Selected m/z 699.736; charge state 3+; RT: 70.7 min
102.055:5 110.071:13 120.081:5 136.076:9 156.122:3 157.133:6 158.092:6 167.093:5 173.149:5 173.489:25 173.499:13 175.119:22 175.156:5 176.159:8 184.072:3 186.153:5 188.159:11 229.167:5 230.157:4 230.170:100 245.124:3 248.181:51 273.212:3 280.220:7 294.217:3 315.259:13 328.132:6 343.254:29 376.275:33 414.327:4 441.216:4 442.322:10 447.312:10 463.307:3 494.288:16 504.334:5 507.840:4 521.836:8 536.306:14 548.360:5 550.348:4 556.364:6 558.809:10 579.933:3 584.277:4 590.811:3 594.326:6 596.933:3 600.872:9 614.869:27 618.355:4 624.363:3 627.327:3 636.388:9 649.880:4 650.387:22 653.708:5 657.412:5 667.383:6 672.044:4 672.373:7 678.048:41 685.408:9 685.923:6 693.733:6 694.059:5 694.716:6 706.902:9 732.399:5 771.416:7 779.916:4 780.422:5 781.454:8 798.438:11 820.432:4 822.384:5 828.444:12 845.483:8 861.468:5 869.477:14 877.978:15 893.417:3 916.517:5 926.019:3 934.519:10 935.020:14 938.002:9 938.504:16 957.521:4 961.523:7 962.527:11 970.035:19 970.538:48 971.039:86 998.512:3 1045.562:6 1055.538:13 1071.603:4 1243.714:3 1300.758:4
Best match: [TMT6plex]-LVNEK[TMT6plex]GEAVYC[Carbamidomethyl]K[TMT6plex] [very strong]
Chemical formula: C85[13C]12H160N19[15N]3O26S
Monoisotopic mass: 2096.1908 Da
Matched intensity: 38%
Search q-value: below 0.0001
Observed mass: 2096.186 Da
Order not fixed by the main ion series: V9-Y10
Interpreted peaks: {"102.055": "immonium E", "136.076": "immonium Y", "230.170": "tag ion", "315.259": "a1", "343.254": "b1", "376.275": "y1", "414.327": "a2", "442.322": "b2", "521.836": "b5^2", "536.306": "y2", "550.348": "b6^2", "556.364": "b3", "614.869": "b7^2", "650.387": "b8^2", "657.412": "a4", "685.408": "b4", "693.733": "parent-H2O^3", "694.059": "parent-NH3^3", "706.902": "y8^2", "771.416": "y9^2", "780.422": "y4-H2O", "781.454": "b10^2", "798.438": "y4", "828.444": "y10^2", "861.468": "b11^2", "869.477": "y5", "877.978": "y11^2", "998.512": "y6", "1055.538": "y7"}

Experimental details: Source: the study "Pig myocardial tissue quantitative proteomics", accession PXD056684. Taxonomy: Sus scrofa domesticus. Conditions of this sample: strain: Large White; material: myocardial tissue. The protease here was trypsin. Instrument used: Orbitrap Fusion. Fragmentation used: HCD.